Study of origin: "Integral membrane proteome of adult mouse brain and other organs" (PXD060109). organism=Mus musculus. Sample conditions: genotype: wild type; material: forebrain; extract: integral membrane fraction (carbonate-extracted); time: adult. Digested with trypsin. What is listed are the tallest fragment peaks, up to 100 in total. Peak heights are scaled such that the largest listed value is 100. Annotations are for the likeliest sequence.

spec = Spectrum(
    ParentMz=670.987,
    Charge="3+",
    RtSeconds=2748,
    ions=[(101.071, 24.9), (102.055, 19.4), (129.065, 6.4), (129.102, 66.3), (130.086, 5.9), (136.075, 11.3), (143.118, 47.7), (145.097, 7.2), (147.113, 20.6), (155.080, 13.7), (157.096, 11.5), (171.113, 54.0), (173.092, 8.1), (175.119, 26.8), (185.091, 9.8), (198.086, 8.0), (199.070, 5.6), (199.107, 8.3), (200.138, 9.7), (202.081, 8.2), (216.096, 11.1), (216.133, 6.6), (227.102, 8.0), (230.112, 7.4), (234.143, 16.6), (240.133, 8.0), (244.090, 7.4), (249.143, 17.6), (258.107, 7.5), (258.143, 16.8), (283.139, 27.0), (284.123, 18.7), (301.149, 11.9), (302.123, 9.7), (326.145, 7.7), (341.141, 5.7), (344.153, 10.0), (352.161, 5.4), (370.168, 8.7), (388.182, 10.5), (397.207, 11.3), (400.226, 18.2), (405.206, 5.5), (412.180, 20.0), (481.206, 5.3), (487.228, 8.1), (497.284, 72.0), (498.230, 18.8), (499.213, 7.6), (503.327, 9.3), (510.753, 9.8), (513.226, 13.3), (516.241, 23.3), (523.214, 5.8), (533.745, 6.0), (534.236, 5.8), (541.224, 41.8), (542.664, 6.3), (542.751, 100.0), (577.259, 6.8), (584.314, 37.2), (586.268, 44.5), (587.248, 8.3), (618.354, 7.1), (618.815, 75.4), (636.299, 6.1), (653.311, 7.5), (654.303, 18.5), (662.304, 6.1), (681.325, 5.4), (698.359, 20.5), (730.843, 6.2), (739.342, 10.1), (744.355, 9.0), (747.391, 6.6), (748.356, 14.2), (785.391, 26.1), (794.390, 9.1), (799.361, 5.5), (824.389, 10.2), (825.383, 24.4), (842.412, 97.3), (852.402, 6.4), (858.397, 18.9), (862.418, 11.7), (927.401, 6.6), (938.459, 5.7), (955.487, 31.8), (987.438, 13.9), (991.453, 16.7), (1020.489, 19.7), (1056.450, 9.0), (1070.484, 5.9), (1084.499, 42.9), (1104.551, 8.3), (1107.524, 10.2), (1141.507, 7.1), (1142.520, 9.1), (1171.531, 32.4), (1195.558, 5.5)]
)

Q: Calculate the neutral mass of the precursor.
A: The value is 2009.939 Da, the product of (m/z − 1.00728) and 3.

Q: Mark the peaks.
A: 175.119 (y1); 400.226 (y3); 497.284 (y4); 249.143 (y4++); 584.314 (y5); 698.359 (y6); 785.391 (y7); 842.412 (y8); 955.487 (y9); 748.356 (y14++); 173.092 (b2); 301.149 (b3); 388.182 (b4); 516.241 (b5); 799.361 (b8); 927.401 (b9); 1056.450 (b10); 681.325 (y6-NH3); 824.389 (y8-H2O); 825.383 (y8-NH3); 938.459 (y9-NH3); 1195.558 (y11-NH3); 739.342 (y14-H2O++); 155.080 (b2-H2O); 283.139 (b3-H2O); 284.123 (b3-NH3); 370.168 (b4-H2O); 498.230 (b5-H2O); 499.213 (b5-NH3); 145.097 (a2); 240.133 (internal LGS-H2O); 258.143 (internal LGS); 326.145 (internal QSQ-H2O); 344.153 (internal QSQ); 412.180 (internal QPAD); 541.224 (internal PADQE); 654.303 (internal PADQEL); 101.071 (immonium Q); 102.055 (immonium E)

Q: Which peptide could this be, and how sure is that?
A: ATQSQPADQELGSNSPPQR (confidence 99%)

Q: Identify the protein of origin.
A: Inactive dipeptidyl peptidase 10 (Dpp10, Q6NXK7), residues 13 to 31.

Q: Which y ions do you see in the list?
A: y1, y3, y4, y5, y6, y7, y8, y9 and y14.

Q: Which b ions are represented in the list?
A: b2, b3, b4, b5, b8, b9 and b10.

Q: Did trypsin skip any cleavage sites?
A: Count: 0.